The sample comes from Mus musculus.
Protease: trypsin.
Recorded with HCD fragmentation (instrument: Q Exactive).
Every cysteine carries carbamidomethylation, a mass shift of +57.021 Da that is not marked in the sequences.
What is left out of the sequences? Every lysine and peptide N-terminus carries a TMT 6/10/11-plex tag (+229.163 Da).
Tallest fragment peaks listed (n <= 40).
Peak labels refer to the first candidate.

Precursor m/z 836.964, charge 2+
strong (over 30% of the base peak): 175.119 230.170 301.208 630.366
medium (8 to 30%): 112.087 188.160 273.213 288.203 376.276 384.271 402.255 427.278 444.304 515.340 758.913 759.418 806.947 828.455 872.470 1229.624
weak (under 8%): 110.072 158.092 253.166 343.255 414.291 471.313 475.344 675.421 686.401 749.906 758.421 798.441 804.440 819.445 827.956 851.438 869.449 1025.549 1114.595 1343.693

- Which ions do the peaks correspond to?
  y1 +R 175.12 | y3 +LR 444.30 | b1 +A 301.21 | b2 +T 402.26 | b3 +I 515.34 | b4 +D 630.37 | b5 +Q 758.42 | b6 +N 872.47 | b8 +LE 1114.60 | b9 +D 1229.62 | b11^2 +LR 749.91 | y1-NH3 158.09 | y3-NH3 427.28 | y8-H2O 1025.55 | a1 273.21 | precursor-H2O^2 827.96 | precursor-NH3^2 828.46 | immonium R-NH3 112.09 | tag ion 230.17

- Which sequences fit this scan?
  ATIDQNLEDLRR - 0.99

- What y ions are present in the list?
  y1 and y3.

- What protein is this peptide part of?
  Apolipoprotein A-IV (Apoa4, P06728), residues 210 to 221.